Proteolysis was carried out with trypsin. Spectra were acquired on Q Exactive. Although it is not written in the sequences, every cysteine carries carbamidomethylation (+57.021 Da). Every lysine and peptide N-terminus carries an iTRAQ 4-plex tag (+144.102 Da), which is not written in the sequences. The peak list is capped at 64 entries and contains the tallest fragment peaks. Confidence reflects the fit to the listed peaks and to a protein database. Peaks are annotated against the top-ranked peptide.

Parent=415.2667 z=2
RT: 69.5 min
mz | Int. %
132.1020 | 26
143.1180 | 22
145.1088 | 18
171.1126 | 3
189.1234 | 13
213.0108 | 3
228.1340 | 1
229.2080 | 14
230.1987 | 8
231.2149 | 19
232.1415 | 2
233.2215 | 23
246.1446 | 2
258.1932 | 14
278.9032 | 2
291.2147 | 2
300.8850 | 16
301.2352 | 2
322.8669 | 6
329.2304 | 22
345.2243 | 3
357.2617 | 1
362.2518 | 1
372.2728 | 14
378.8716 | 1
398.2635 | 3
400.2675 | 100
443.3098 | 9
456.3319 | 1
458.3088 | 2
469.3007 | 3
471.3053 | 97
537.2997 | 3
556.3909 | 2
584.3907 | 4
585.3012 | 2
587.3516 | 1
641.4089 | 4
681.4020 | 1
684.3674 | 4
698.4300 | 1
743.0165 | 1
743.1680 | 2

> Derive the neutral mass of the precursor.
828.519 Da, the result of (m/z minus 1.00728) times 2.

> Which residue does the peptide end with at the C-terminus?
Leucine or isoleucine, i.e. L/I.

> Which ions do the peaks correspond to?
132.1020,y1 +I
189.1234,y2 +G
246.1446,y3 +G
258.1932,b1 +I
329.2304,b2 +A
400.2675,b3 +A
471.3053,b4 +A
584.3907,b5 +I
641.4089,b6 +G
698.4300,b7 +G
171.1126,y2-H2O
228.1340,y3-H2O
230.1987,a1
301.2352,a2
372.2728,a3
443.3098,a4
556.3909,a5
145.1088,intact tag

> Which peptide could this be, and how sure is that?
IAAAIGGI - firm

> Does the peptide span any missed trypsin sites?
No.

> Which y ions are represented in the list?
y1, y2 and y3.

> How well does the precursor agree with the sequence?
Compared with the calculated m/z (415.2668), the error amounts to -0.3 ppm.